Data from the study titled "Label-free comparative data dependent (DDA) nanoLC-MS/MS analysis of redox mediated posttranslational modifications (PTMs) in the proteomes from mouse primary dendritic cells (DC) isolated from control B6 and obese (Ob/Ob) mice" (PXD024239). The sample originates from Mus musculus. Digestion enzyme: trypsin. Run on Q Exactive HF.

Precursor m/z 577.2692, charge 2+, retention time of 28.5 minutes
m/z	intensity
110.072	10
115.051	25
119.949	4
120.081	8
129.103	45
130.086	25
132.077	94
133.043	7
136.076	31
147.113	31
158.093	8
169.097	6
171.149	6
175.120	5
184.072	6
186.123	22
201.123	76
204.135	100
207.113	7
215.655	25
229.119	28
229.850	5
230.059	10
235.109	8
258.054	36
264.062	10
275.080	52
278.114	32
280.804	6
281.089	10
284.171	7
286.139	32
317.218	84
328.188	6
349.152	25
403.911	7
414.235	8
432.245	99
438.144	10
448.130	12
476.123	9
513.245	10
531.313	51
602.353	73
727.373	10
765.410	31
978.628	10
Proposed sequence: NC(+57.02)NYAVDLGK (confident)
Modifications: carbamidomethylation on C2; Molecular formula: C48H76N14O17S; Precursor mass error: +0.4 ppm; Bonds covered: 8 of 9; Neutral mass: 1152.524 Da; Specificity: one end was not made by the enzyme; Order not shown by the fragments: N1-C2
Fragment assignments:
* 147.113 = y(1)
* 204.135 = y(2)
* 317.218 = y(3)
* 432.245 = y(4)
* 531.313 = y(5)
* 602.353 = y(6)
* 765.410 = y(7)
* 275.080 = b(2)
* 129.103 = y(1)-H2O
* 130.086 = y(1)-NH3
* 186.123 = y(2)-H2O
* 414.235 = y(4)-H2O
* 258.054 = b(2)-NH3
* 201.123 = DL-CO internal
* 207.113 = YA-CO internal
* 229.119 = DL internal
* 235.109 = YA internal
* 278.114 = NY internal
* 286.139 = AVD internal
* 328.188 = VDL internal
* 349.152 = NYA internal
* 438.144 = C(+57.02)NY internal
* 133.043 = imm(C(cam))
* 136.076 = imm(Y)